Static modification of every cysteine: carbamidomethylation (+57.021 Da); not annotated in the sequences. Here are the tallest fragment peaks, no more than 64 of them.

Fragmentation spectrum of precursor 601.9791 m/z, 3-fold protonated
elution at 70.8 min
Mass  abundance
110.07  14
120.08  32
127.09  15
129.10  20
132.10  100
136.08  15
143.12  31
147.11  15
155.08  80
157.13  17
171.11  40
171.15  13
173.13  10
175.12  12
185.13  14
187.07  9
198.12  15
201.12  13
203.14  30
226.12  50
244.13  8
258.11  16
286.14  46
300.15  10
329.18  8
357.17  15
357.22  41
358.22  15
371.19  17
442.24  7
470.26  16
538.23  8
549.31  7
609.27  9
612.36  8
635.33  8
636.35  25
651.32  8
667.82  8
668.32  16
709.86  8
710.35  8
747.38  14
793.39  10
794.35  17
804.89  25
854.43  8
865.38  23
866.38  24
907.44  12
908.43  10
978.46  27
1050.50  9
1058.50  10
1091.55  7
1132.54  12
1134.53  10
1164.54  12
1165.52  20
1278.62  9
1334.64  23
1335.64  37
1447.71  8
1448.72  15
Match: VADALANAAGHLDDLPGAL [very strong, 99%]
PTMs: none | Theoretical neutral mass: 1802.9163 Da | Precursor mass error: -0.4 ppm | Matched intensity: 41% | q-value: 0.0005 | Neutral mass: 1802.915 Da
Peak assignments: 110.07 = imm. H, 132.10 = y1, 143.12 = a2, 171.11 = b2, 185.13 = y2-H2O, 203.14 = y2, 226.12 = int. PGA, 258.11 = int. ADA, 286.14 = b3, 300.15 = int. DAL, 329.18 = a4, 357.17 = b4, 371.19 = int. ADAL, 470.26 = b5, 667.82 = b14^2+, 854.43 = b10, 1334.64 = b14, 1335.64 = b14 13C, 1447.71 = b15

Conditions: Organisms in this study: Homo sapiens and Mus musculus. Sample conditions: strain: C57BL/6; material: cerebellum; genotype: Sacs knockout; extract: whole tissue lysate (8 M urea); method: Orbitrap Exploris 480. Digestion of the proteins employed trypsin. How were the ions fragmented? By HCD.